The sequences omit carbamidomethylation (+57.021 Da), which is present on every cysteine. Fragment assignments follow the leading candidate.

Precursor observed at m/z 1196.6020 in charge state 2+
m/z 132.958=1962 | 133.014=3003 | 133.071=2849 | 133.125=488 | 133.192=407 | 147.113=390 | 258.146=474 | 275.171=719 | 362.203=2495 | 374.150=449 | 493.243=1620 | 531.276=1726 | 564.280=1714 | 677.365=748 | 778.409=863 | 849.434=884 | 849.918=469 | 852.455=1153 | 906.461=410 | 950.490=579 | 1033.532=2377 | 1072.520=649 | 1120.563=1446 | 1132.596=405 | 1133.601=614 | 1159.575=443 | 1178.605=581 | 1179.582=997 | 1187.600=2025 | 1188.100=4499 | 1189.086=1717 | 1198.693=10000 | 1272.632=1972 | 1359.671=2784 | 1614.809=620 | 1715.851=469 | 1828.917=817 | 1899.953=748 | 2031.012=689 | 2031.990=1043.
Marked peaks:
  147.11 y1
  275.17 y2
  362.20 y3
  493.24 y4
  564.28 y5
  677.37 y6
  778.41 y7
  1033.53 y10
  1120.56 y11
  852.46 y16++
  374.15 b3
  1072.52 b9
  1272.63 b11
  1359.67 b12
  1614.81 b15
  1715.85 b16
  1828.92 b17
  1899.95 b18
  950.49 b18++
  2031.01 b19
  258.15 y2-NH3
  849.92 b16-NH3++
  906.46 b17-NH3++
  1187.60 parent-H2O++
  1188.10 parent-NH3++
Top hit: MNQLSDRLNSLSPSATLAMSQK - firm, 99%
Elemental formula: C98H170N30O35S2 | Theoretical neutral mass: 2391.1886 Da | Precursor mass error: +0.3 ppm | Bond coverage: 12 of 21 | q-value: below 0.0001 | Order taken from the database: M1-Q3, L4-D6, R7-N9, S10-L11, P13-A15

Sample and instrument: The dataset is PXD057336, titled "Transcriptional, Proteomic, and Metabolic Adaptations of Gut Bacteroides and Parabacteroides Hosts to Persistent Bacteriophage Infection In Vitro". enzyme=trypsin. MS2 spectra: HCD, acquired on Orbitrap Exploris 480.